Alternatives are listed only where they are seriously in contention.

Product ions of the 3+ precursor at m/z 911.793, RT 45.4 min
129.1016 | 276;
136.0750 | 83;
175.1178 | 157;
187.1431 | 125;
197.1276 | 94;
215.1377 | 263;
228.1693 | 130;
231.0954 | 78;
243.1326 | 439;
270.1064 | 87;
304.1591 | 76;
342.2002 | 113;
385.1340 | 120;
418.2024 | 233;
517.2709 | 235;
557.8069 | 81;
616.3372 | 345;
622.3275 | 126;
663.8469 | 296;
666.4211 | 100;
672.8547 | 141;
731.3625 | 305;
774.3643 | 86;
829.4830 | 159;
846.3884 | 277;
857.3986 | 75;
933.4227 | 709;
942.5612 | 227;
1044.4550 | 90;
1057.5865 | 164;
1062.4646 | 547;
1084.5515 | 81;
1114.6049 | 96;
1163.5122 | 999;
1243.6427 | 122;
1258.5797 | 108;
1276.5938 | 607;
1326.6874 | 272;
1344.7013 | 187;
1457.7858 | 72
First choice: IEVKPVYIDGETILTESDDVVNER
Match confidence: very strong
Modified residues: none
Molecular formula: C119H193N29O44
Explained intensity: 90%
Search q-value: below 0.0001
Measured neutral mass: 2732.357 Da
Order taken from the database: I1-E2, K4-V6
Peaks accounted for: 1163.5122 [y10], 933.4227 [y8], 1276.5938 [y11], 1062.4646 [y9], 243.1326 [b2], 616.3372 [y5], 731.3625 [y6], 663.8469 [b12-H2O++], 846.3884 [y7], 1326.6874 [b12-H2O], 215.1377 [a2], 517.2709 [y4], 418.2024 [y3], 942.5612 [b8], 1344.7013 [b12], 1057.5865 [b9], 829.4830 [b7], 175.1178 [y1], 672.8547 [b12++], 228.1693 [int. VK], 622.3275 [b11++], 1243.6427 [b11], 342.2002 [b3], 1258.5797 [y11-H2O], 666.4211 [b6], 1114.6049 [b10], 197.1276 [int. PV], 1044.4550 [y9-H2O], 136.0750 [imm(Y)], 557.8069 [b10++], 231.0954 [int. ET], 304.1591 [y2], 1457.7858 [b13]

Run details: The protease used was trypsin. Precursors were fragmented using HCD; instrument: Orbitrap Exploris 480.